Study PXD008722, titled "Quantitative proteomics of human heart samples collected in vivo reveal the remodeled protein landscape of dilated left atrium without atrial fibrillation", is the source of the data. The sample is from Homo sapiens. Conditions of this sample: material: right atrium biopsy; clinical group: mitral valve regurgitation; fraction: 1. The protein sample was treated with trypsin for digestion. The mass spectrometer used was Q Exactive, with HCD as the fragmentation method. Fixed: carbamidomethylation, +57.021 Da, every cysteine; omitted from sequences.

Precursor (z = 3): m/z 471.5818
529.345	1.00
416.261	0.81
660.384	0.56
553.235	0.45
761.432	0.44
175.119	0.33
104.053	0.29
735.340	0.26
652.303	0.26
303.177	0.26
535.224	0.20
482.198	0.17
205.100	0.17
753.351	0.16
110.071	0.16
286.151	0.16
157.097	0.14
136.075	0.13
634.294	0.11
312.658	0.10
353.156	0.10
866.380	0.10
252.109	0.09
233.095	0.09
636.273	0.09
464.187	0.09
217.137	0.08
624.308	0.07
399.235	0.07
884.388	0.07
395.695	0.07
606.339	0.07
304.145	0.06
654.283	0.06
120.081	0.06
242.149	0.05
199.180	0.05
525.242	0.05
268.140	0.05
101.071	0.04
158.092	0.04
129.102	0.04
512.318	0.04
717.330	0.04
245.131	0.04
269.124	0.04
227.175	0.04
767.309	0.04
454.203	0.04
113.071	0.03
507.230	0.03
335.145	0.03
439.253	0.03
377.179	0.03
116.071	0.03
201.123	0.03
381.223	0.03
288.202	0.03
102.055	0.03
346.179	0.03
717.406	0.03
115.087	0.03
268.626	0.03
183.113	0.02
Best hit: GGHTEAVTMLLQR
Assignment confidence: 0.99
Next best: nothing close
Modified residues: none
Bonds covered: 10 of 12
Organism: Homo sapiens
Observed mass: 1411.724 Da
Peak annotations:
529.345  y4
416.261  y3
660.384  y5
553.235  b6
761.432  y6
175.119  y1
104.053  imm M
735.340  b8-H2O
652.303  b7
303.177  y2
535.224  b6-H2O
482.198  b5
205.100  internal TM-CO
753.351  b8
110.071  imm H
286.151  y2-NH3
634.294  b7-H2O
353.156  b4
866.380  b9-H2O
252.109  b3
233.095  internal TM
464.187  b5-H2O
217.137  internal ML-CO
624.308  a7
399.235  y3-NH3
884.388  b9
242.149  internal LQ
199.180  internal LL-CO
525.242  a6
101.071  imm Q
158.092  y1-NH3
512.318  y4-NH3
245.131  internal ML
227.175  internal LL
454.203  a5
335.145  b4-H2O
377.179  b8(2+)
201.123  internal VT
381.223  y6(2+)
102.055  imm E
346.179  internal TML
183.113  internal VT-H2O